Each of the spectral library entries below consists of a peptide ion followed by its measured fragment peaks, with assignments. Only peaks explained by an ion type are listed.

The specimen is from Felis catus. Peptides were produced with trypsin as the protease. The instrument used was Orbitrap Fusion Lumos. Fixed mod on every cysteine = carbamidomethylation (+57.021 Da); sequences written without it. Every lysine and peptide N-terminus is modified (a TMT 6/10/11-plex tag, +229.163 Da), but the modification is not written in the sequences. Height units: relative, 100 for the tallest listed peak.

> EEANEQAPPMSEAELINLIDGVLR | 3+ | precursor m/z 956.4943
175.1180	10	y1
195.1118	3	internal PP
201.1046	3	internal PM-CO
228.1331	3	internal IN
229.0995	3	internal PM
230.1691	4	tag ion
271.1753	3	y2-NH3
288.2019	6	y2
316.1314	3	internal PMS
326.1520	7	internal PPM
341.2171	3	internal LIN
359.2114	4	b1
413.1841	8	internal PPMS
444.2914	47	y4
488.2539	12	b2
542.2265	11	internal PPMSE
559.2896	7	b3
559.3223	4	y5
613.2630	10	internal PPMSEA
645.2526	3	internal PMSEAE
645.3373	2	a4
672.4015	13	y6
673.3328	20	b4
774.3796	7	a5
785.4852	8	y7
802.3751	27	b5
882.5001	4	y8-NH3
899.5271	29	y8
902.4379	12	a6
913.4102	3	b6-NH3
924.9956	3	y17-H2O^2+
930.4330	67	b6
934.0002	31	y17^2+
973.4750	12	a7
983.4581	5	b7-H2O
984.4467	6	b7-NH3
1001.4697	100	b7
1012.6111	26	y9
1098.5298	3	b8
1125.6948	17	y10
1254.7349	13	y11
1325.7715	11	y12
1454.8136	5	y13
1541.8438	9	y14
1672.8914	2	y15
1769.9347	5	y16
1866.9808	2	y17
Reliability: confident

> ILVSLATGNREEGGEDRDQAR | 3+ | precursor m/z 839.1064
175.1181	8	y1
230.1692	22	tag ion
315.2583	13	a1
343.2528	17	b1
374.2137	15	y3
456.3374	9	b2
489.2396	9	y4
502.2311	4	y9^2+
555.4039	6	b3
642.4346	7	b4
645.3391	7	y5
755.5136	4	b5
756.9318	5	b12^2+
826.5549	6	b6
833.1005	47	precursor-H2O^3+
833.4323	100	precursor-NH3^3+
935.9861	12	b16^2+
1021.9816	3	y19-NH3^2+
1063.0425	9	b18-NH3^2+
1071.5504	12	b18^2+
1078.0209	4	y20-H2O^2+
1078.5210	11	y20-NH3^2+
1087.0308	4	y20^2+
1162.5790	5	b20-NH3^2+
Reliability: confident

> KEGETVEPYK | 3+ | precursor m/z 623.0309
136.0753	5	imm(Y)
230.1695	38	tag ion
318.6983	14	y3^2+
358.7388	12	b2^2+
376.2751	33	y1
451.7702	40	b4^2+
493.2898	9	b5-H2O^2+
502.2940	65	b5^2+
539.3384	21	y2
542.8229	5	b6-H2O^2+
551.8286	47	b6^2+
587.4268	4	b1
607.3431	5	b7-H2O^2+
616.3492	82	b7^2+
617.0267	21	precursor-H2O^3+
636.3909	100	y3
664.8754	12	b8^2+
747.4224	11	y4-H2O
765.4332	25	y4
847.4777	7	y5-NH3
864.4982	6	y5
902.5379	7	b4
965.5478	8	y6
1003.5786	11	b5
1076.5721	4	y7-H2O
1077.5702	5	y7-NH3
1102.6488	12	b6
1203.6948	5	a7
1231.6886	24	b7
Reliability: confident

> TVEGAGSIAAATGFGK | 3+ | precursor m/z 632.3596
120.0802	10	imm(F)
143.0807	5	internal AA
230.1694	18	tag ion
376.2746	24	y1
396.2343	5	y6-H2O^2+
430.2854	4	b2
433.2961	60	y2
559.3250	8	b3
580.3640	30	y3
598.3441	4	b4-H2O
616.3483	13	b4
637.3849	57	y4
659.3898	4	a5
687.3842	11	b5
738.4324	40	y5
744.4061	24	b6
791.4542	6	y6-H2O
809.4691	18	y6
813.4275	77	b7-H2O
831.4383	100	b7
862.4929	9	y7-H2O
880.5081	12	y7
916.5209	6	a8
926.5110	8	b8-H2O
933.5409	5	y8-H2O
944.5223	21	b8
951.5408	5	y8
1015.5588	20	b9
1086.5917	13	b10
Reliability: confident

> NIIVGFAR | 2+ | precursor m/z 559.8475
112.0864	8	imm(R-NH3)
120.0802	37	imm(F)
158.0917	20	y1-NH3
175.1183	100	y1
229.1288	24	y2-NH3
230.1694	83	tag ion
316.2169	9	a1
344.2121	37	b1
376.1967	7	y3-NH3
429.3014	20	a2
450.2444	11	y4
457.2961	53	b2
532.2864	11	y5-NH3
549.3139	21	y5
550.8402	15	precursor-H2O^2+
551.3333	30	precursor-NH3^2+
570.3797	53	b3
662.3970	34	y6
669.4479	33	b4
726.4691	68	b5
775.4818	25	y7
845.5433	19	a6
873.5365	36	b6
Reliability: confident